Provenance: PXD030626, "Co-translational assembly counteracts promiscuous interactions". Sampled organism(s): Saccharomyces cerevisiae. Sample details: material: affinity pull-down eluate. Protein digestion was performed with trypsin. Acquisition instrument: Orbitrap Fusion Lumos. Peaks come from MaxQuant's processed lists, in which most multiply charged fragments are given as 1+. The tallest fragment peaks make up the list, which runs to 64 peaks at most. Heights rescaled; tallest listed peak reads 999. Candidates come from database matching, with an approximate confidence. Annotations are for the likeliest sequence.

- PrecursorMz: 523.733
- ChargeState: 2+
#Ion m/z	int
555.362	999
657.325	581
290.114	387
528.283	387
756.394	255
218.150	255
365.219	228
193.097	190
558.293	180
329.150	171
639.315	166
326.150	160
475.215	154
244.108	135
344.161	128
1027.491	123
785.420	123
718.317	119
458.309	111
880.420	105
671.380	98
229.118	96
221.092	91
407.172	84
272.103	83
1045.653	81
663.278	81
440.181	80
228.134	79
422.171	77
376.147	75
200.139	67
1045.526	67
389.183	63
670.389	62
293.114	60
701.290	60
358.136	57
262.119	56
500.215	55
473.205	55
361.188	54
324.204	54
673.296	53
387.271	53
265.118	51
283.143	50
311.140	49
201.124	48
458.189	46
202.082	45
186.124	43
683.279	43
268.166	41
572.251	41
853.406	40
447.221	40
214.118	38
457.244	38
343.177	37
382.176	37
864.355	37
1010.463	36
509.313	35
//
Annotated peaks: 329.150: y_2, 572.251: y_4, 376.147: b_4, 475.215: b_5, 718.317: b_7, 311.140: y_2-H2O, 358.136: b_4-H2O, 458.189: b_5-NH3, 701.290: b_7-NH3, 864.355: b_8-NH3, 447.221: a_5
First choice: SSSNVWGYF, 0.50